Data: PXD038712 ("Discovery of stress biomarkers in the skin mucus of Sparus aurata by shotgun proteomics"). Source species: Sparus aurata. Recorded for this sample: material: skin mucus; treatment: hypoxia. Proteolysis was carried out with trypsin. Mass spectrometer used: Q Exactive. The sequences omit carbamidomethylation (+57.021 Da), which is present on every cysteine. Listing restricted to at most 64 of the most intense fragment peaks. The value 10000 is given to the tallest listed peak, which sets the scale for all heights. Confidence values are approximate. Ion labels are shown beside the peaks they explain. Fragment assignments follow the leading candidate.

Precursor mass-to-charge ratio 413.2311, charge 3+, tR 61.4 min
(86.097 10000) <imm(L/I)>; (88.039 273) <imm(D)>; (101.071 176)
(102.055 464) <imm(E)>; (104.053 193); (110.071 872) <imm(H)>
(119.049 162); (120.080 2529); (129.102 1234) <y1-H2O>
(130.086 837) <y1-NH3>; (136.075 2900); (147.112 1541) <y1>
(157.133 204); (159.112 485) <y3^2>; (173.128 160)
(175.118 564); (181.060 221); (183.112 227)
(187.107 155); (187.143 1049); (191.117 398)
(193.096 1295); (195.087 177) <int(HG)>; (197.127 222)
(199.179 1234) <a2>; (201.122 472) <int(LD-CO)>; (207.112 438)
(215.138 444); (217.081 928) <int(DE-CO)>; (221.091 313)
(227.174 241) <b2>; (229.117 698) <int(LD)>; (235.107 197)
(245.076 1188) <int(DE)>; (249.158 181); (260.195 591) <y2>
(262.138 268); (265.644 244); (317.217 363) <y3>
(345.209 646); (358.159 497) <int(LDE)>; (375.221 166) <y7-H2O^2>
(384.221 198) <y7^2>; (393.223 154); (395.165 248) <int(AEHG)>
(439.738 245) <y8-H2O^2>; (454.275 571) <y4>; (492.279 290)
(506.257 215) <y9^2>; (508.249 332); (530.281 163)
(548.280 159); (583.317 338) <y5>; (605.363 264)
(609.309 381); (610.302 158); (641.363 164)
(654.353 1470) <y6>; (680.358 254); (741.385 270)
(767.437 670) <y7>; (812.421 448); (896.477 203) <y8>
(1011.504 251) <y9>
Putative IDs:
- ILDEIAEHGIK: confident, 99%
Elemental formula: C55H92N14O18; Mass error: +0.1 ppm; Matched intensity: 62%; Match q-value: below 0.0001; From protein: Septin (zgc:63587, A0A671TLZ5); Residues: 216-226; Taxon: Sparus aurata; Observed mass: 1236.671 Da